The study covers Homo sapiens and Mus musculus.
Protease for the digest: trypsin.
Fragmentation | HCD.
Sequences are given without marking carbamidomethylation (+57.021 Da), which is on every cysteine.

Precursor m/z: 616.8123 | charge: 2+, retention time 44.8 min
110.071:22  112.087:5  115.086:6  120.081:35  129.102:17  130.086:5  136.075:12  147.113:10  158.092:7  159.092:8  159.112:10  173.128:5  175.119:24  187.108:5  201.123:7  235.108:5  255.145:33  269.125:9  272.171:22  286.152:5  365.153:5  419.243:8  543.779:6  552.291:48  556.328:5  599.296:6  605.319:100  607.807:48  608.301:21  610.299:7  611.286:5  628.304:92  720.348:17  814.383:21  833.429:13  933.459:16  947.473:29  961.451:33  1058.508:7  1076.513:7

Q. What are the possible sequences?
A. ERNLDWFPR (prob. 99%)

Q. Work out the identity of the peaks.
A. 175.119 -> y1; 272.171 -> y2; 419.243 -> y3; 605.319 -> y4; 720.348 -> y5; 833.429 -> y6; 947.473 -> y7; 552.291 -> y8²⁺; 286.152 -> b2; 628.304 -> b5; 814.383 -> b6; 961.451 -> b7; 1058.508 -> b8; 158.092 -> y1-NH3; 255.145 -> y2-NH3; 543.779 -> y8-NH3²⁺; 269.125 -> b2-NH3; 610.299 -> b5-H2O; 933.459 -> a7; 607.807 -> prec-H2O²⁺; 608.301 -> prec-NH3²⁺; 112.087 -> immonium R-NH3; 120.081 -> immonium F; 159.092 -> immonium W

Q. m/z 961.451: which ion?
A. The ion b7 gives the peak at m/z 961.451; it corresponds to the first 7 residues (ERNLDWF), charge 1+.

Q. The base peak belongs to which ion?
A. The m/z 605.319 peak is y4, meaning the last 4 residues (WFPR), charge 1+.